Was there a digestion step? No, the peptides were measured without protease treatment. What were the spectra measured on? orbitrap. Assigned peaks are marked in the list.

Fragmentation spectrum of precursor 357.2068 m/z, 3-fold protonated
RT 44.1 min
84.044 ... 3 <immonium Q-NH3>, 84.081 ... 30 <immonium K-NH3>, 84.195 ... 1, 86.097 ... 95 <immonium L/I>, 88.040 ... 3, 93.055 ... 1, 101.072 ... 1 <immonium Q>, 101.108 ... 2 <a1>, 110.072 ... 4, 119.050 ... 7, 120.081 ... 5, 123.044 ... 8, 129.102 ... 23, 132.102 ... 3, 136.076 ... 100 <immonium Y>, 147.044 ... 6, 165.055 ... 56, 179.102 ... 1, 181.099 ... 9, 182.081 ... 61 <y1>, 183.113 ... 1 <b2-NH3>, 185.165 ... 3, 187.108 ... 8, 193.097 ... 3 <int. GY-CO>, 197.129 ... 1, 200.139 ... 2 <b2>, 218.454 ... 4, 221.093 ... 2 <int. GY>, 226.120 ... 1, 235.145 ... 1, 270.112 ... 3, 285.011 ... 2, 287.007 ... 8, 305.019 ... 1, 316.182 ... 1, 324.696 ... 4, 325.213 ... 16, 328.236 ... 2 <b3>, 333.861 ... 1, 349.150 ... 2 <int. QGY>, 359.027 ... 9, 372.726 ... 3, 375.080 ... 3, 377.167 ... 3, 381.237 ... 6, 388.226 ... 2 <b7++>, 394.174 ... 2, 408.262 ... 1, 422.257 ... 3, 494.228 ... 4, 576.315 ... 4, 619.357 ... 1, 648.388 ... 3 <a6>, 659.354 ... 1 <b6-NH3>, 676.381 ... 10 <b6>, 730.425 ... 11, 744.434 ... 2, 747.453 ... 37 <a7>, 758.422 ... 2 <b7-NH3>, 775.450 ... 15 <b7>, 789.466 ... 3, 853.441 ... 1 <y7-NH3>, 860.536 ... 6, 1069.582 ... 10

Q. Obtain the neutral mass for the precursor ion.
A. 1068.599 Da, the result of (m/z minus 1.00728) times 3.

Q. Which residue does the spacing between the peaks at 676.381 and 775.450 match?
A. The gap amounts to 99.069; the matching residue is valine (V) at residue mass 99.068.

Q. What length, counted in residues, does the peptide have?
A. It has 9 residues.

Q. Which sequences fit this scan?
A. KAKQGYVIY
Probability correct: 99%
Other candidates: nothing close